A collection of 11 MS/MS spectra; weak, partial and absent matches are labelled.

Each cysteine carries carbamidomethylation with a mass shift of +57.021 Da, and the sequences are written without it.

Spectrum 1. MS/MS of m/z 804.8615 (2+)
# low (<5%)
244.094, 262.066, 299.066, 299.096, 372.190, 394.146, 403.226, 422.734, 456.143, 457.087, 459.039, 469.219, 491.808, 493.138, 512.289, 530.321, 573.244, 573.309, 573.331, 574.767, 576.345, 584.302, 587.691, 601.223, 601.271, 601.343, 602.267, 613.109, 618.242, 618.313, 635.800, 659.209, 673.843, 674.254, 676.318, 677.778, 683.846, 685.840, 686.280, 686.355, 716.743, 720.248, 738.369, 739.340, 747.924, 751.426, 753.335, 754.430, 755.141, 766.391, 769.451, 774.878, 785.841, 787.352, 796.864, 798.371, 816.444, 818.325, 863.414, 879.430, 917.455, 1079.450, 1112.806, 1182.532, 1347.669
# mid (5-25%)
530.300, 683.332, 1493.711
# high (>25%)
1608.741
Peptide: DQKGGDEDYAPGTQK
Chance of being right: 90%
Other contenders: none found
Elemental formula: C66H101N19O28 | Error: +1.3 ppm | Backbone bonds with an ion: 7 of 14 | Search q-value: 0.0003 | Measured neutral mass: 1607.708 Da
Ions assigned:
- 530.300: y5
- 601.343: y6
- 879.430: y8
- 683.332: y13++
- 1493.711: y14
- 244.094: b2
- 372.190: b3
- 601.271: b6
- 1079.450: b10
- 512.289: y5-H2O
- 584.302: y6-NH3
- 1608.741: prec

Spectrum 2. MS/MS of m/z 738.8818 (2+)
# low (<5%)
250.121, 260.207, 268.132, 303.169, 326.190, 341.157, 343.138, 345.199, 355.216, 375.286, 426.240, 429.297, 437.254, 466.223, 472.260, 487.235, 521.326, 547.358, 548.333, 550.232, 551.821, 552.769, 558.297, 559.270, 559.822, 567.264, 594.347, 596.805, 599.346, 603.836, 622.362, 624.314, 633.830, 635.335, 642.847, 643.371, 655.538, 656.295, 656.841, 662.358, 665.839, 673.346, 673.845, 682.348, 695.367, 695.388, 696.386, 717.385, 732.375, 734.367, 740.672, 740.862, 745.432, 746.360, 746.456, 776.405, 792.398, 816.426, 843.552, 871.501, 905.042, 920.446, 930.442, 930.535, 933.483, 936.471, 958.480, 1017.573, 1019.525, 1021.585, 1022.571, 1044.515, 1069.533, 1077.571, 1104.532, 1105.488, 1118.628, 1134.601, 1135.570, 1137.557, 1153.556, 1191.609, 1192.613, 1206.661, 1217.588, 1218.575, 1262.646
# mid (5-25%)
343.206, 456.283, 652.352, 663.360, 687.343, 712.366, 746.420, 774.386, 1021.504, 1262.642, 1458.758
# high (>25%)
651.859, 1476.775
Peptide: LTAGLTEEDAKNSK
Chance of being right: 90%
Other contenders: none found
Elemental formula: C61H105N17O25 | Error: +1.6 ppm | Backbone bonds with an ion: 8 of 13 | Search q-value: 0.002 | Measured neutral mass: 1475.749 Da
Ions assigned:
- 662.358: y6
- 920.446: y8
- 1021.504: y9
- 1191.609: y11
- 1262.642: y12
- 682.348: y13++
- 343.206: b4
- 456.283: b5
- 665.839: b13++
- 673.346: y13-H2O++
- 656.841: b13-H2O++
- 1476.775: prec
- 673.845: y13-H2O++ M+1
- 1192.613: y11 M+1

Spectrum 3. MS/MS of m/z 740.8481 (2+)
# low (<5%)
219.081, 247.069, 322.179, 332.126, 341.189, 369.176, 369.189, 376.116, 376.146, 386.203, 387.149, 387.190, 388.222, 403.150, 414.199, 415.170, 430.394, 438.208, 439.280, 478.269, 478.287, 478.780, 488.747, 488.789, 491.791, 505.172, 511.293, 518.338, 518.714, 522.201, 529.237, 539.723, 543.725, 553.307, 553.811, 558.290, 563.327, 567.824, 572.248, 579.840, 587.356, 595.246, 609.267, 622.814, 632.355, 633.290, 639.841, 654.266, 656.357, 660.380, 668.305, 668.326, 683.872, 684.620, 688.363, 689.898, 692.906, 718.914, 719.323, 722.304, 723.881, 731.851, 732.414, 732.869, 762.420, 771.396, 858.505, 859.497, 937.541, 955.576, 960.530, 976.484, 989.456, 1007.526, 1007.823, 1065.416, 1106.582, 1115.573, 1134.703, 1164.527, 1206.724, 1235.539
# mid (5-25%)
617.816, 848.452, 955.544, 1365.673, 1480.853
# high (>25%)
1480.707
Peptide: DMEEKSEDASLVK
Chance of being right: 90%
Other contenders: none found
Elemental formula: C60H101N15O26S | Error: +3.6 ppm | Backbone bonds with an ion: 7 of 12 | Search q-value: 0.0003 | Measured neutral mass: 1479.682 Da
Ions assigned:
- 632.355: y6
- 848.452: y8
- 617.816: y11++
- 1365.673: y12
- 376.116: b3
- 505.172: b4
- 1235.539: b11
- 609.267: b11-H2O++
- 219.081: a2
- 731.851: prec-H2O++

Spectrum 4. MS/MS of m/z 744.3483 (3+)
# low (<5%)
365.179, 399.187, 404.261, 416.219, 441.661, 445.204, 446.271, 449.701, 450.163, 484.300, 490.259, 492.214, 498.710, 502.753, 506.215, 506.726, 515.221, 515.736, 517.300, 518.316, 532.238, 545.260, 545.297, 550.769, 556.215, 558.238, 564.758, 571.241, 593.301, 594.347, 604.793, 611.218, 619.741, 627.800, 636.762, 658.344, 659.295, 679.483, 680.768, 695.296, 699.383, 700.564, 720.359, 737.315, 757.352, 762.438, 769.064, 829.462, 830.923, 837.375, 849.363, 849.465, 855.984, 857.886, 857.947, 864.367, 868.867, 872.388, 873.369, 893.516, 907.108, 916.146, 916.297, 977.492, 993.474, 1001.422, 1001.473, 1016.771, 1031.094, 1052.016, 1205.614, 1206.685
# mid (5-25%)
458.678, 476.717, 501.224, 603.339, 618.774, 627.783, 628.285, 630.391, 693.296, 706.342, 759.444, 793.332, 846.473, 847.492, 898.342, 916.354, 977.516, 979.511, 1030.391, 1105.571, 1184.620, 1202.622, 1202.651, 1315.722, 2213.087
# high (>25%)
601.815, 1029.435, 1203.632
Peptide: GTFHDQDDIPQMSELADIAK
Chance of being right: 90%
Other contenders: none found
Elemental formula: C95H147N25O35S | Error: +0.8 ppm | Backbone bonds with an ion: 10 of 19 | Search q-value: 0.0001 | Measured neutral mass: 2230.023 Da
Ions assigned:
- 446.271: y4
- 517.300: y5
- 630.391: y6
- 759.444: y7
- 846.473: y8
- 977.492: y9
- 1105.571: y10
- 1202.622: y11
- 601.815: y11++
- 1315.722: y12
- 658.344: y12++
- 558.238: b5
- 916.354: b8
- 458.678: b8++
- 1029.435: b9
- 515.221: b9++
- 627.783: b11++
- 693.296: b12++
- 857.886: b15++
- 1184.620: y11-H2O
- 593.301: y11-NH3++
- 898.342: b8-H2O
- 450.163: b8-NH3++
- 506.215: b9-H2O++
- 618.774: b11-H2O++
- 849.363: b15-NH3++
- 628.285: b11++ M+1

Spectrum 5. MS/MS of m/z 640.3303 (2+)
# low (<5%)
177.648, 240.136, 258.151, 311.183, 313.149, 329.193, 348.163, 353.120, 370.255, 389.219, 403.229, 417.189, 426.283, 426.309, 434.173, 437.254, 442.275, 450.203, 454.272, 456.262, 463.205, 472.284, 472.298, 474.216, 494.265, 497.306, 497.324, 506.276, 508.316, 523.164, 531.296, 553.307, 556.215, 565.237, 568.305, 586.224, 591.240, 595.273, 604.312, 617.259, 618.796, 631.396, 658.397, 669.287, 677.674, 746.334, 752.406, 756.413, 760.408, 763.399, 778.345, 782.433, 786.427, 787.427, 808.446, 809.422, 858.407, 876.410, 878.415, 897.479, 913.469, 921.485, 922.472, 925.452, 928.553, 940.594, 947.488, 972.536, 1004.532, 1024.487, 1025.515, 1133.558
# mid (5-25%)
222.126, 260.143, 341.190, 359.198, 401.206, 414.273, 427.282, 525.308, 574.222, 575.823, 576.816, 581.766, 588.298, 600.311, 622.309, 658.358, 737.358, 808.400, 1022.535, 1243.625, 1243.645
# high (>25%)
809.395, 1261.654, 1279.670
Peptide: EKTLADQFEAK
Chance of being right: 90%
Other contenders: none found
Elemental formula: C56H90N14O20 | Error: +0.4 ppm | Backbone bonds with an ion: 8 of 10 | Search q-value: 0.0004 | Measured neutral mass: 1278.646 Da
Ions assigned:
- 494.265: y4
- 737.358: y6
- 808.400: y7
- 921.485: y8
- 1022.535: y9
- 575.823: y10++
- 258.151: b2
- 359.198: b3
- 472.284: b4
- 658.358: b6
- 1133.558: b10
- 329.193: y3-H2O
- 604.312: y5-H2O
- 1004.532: y9-H2O
- 240.136: b2-H2O
- 341.190: b3-H2O
- 454.272: b4-H2O
- 525.308: b5-H2O
- 1279.670: prec

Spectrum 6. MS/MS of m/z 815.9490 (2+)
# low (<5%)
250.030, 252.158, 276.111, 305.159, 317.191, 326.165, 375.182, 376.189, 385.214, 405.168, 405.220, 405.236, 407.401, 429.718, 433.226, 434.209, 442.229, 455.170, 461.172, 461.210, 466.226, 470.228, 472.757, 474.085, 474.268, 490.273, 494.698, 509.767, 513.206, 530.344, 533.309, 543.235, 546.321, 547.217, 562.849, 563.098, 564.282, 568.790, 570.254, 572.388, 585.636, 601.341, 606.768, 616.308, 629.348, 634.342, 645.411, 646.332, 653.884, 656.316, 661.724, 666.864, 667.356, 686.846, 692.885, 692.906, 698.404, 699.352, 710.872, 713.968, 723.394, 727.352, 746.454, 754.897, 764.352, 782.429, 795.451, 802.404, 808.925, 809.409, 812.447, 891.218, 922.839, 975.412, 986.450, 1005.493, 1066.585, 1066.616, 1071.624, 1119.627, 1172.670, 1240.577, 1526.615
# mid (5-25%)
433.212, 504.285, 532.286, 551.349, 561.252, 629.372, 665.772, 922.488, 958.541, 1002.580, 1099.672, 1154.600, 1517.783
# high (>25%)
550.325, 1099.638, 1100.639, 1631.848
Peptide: VFEGVPPPYDKVKR
Chance of being right: 90%
Other contenders: none found
Elemental formula: C77H119N19O20 | Error: -2.7 ppm | Backbone bonds with an ion: 6 of 13 | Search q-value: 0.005 | Measured neutral mass: 1629.883 Da
Ions assigned:
- 645.411: y5
- 1002.580: y8
- 1099.638: y9
- 550.325: y9++
- 692.885: y12++
- 376.189: b3
- 433.212: b4
- 532.286: b5
- 405.220: a4
- 504.285: a5
- 1100.639: y9 M+1

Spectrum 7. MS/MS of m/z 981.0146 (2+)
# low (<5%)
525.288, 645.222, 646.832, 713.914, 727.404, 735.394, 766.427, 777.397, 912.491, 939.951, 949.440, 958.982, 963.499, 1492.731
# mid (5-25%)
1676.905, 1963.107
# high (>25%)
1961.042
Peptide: HFGPAPGVPHSNTKPYVR
Chance of being right: 60%
Other contenders: none found
Measured neutral mass: 1960.015 Da
Ions assigned:
- 1676.905: y16
- 912.491: y17++

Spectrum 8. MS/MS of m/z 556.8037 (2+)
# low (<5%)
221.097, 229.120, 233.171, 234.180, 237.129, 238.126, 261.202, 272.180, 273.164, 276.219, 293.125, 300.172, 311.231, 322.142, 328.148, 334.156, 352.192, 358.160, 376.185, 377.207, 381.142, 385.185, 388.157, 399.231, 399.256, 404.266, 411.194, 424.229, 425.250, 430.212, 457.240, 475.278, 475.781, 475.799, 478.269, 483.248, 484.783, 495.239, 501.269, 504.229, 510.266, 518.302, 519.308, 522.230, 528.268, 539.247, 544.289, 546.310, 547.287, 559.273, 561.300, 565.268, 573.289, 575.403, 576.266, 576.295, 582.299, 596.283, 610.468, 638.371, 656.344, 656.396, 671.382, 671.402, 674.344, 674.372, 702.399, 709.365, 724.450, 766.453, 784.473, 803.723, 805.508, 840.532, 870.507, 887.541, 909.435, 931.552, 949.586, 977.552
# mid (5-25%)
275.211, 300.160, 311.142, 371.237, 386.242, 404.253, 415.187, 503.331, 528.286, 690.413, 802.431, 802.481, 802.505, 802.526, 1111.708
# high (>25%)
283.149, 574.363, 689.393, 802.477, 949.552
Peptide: YFLDAVEKK
Chance of being right: 99%
Other contenders: none found
Elemental formula: C53H81N11O15 | Error: +1.3 ppm | Backbone bonds with an ion: 7 of 8 | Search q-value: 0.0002 | Measured neutral mass: 1111.593 Da
Ions assigned:
- 275.211: y2
- 404.253: y3
- 503.331: y4
- 574.363: y5
- 689.393: y6
- 802.477: y7
- 949.552: y8
- 475.278: y8++
- 311.142: b2
- 424.229: b3
- 709.365: b6
- 386.242: y3-H2O
- 671.382: y6-H2O
- 784.473: y7-H2O
- 283.149: a2
- 229.120: internal LD
- 300.160: internal LDA
- 399.231: internal LDAV
- 415.187: internal DAVE
- 475.781: y8++ M+1

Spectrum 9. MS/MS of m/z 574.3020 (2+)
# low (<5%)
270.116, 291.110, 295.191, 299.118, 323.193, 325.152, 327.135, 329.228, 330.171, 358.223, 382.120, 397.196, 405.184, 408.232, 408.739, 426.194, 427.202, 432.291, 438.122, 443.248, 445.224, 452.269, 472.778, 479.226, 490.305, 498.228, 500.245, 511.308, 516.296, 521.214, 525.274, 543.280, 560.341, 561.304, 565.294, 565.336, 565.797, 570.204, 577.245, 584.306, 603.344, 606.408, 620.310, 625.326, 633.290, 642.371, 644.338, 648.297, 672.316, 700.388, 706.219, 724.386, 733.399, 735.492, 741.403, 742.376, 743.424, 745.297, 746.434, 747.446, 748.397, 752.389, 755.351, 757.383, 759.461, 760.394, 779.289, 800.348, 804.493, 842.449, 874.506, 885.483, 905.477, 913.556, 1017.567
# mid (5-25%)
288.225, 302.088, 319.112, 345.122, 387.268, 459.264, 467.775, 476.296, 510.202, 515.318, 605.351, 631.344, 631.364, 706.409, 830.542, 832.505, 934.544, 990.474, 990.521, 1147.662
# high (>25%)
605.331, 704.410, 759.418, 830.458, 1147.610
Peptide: (+42.01)-GDTKVETISR
Chance of being right: 65%
Other contenders: GDTK(+42.01)VETISR 15%
The peaks do not settle the modification site.
Measured neutral mass: 1146.589 Da
Ions assigned under the best match:
- 605.331: y5
- 832.505: y7
- 543.280: b5
- 672.316: b6
- 459.264: y4-NH3
- 408.232: y7-NH3++
- 426.194: b4-H2O
- 525.274: b5-H2O
- 755.351: b7-H2O
- 565.294: prec-H2O++
- 565.797: prec-NH3++

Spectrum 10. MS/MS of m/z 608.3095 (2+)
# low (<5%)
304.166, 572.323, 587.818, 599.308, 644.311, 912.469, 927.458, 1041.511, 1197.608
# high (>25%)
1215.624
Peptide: LSSQRPGGEER
Chance of being right: 90%
Other contenders: none found
Elemental formula: C48H82N18O19 | Error: +3.4 ppm | Backbone bonds with an ion: 3 of 10 | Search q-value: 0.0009 | Measured neutral mass: 1214.604 Da
Ions assigned:
- 304.166: y2
- 644.311: y6
- 572.323: b5
- 912.469: b9
- 1041.511: b10
- 599.308: prec-H2O++
- 1215.624: prec

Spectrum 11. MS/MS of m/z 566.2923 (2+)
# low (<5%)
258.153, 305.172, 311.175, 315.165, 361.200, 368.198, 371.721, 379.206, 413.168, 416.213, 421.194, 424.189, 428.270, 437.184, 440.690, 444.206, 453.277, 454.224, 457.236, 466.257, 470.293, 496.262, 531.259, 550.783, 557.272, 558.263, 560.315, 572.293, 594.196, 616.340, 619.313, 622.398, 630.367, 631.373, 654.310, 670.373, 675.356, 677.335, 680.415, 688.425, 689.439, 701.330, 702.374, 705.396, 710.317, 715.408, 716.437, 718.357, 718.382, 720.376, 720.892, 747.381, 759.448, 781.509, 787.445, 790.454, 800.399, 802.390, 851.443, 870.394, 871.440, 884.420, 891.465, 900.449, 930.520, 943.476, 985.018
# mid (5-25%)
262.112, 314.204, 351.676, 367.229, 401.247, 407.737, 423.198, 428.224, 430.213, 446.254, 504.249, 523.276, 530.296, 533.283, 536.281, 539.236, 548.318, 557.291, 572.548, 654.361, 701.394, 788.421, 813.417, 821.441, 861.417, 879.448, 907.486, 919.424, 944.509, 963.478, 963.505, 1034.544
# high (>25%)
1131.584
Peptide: PAGGFVVGDGQK
Chance of being right: 90%
Other contenders: none found
Elemental formula: C50H78N14O16 | Error: -1.7 ppm | Backbone bonds with an ion: 5 of 11 | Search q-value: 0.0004 | Measured neutral mass: 1130.570 Da
Ions assigned:
- 504.249: y5
- 702.374: y7
- 963.478: y10
- 1034.544: y11
- 430.213: b5
- 800.399: b9
- 315.165: y3-NH3
- 557.291: prec-H2O++
- 1131.584: prec

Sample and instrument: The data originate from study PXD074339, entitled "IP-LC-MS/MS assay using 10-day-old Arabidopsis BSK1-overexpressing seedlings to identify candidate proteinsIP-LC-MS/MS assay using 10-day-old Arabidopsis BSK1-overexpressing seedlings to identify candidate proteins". Sample from Arabidopsis thaliana. Proteins were subjected to digestion with trypsin. Setup: timsTOF Pro, CID.